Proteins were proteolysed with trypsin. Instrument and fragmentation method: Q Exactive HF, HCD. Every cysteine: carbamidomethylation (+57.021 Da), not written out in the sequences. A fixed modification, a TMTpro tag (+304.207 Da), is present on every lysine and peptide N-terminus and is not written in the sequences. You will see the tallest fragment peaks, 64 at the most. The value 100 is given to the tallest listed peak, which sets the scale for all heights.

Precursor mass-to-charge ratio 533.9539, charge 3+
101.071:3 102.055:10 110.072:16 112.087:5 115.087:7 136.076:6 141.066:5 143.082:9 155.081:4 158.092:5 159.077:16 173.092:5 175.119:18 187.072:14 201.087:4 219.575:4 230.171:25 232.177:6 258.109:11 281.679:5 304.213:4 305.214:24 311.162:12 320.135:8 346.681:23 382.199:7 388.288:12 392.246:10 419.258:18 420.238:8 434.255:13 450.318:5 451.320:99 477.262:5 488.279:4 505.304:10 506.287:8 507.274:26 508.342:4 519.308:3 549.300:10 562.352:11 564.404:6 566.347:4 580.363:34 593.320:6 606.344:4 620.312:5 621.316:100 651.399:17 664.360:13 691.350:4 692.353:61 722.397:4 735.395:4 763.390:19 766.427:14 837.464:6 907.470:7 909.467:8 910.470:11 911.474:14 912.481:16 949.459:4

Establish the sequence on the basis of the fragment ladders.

Precursor at m/z 533.9539 and 3+, hence neutral mass 1598.840 Da.

y ladder, starting at 19.018 for water plus a proton, read from the C-terminus:
y1 451.320: +432.302 = K(+304.21)
y2 580.363: +129.043 = E
y3 651.399: +71.036 = A
y4 766.427: +115.028 = D
y5 837.464: +71.037 = A
Final y -> MH+: 762.38 = a gap that this step does not resolve

From the N-terminus, the b series, with one proton (1.007) as its origin:
b1 392.246: +391.239 = S with the terminal +304.21
b2 507.274: +115.028 = D
b3 621.316: +114.042 = N
b4 692.353: +71.037 = A
b5 763.390: +71.037 = A
b? 949.459: +186.069 = possibly W, or A + D, or E + G (order not shown)
Interval from the last b ion to the full peptide (MH+ less H2O): 632.38 = a gap that this step does not resolve

The match is SDNAAADAEK (calculated mass 1598.840 Da).

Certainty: 0.99
Peak assignments: b3 (621.316) | y1 (451.320) | b4 (692.353) | y2 (580.363) | b2 (507.274) | tag ion (305.214) | b5 (763.390) | y3 (651.399) | internal-AD-CO (159.077) | y4 (766.427) | internal-AD (187.072) | a4 (664.360) | y2-H2O (562.352) | internal-AAD (258.109) | b1 (392.246) | Imm-E (102.055) | internal-AA (143.082) | internal-AA-CO (115.087) | a3 (593.320) | y5 (837.464) | y2-H2O++ (281.679) | internal-AE-CO (173.092) | b7 (949.459) | internal-AE (201.087) | a5 (735.395)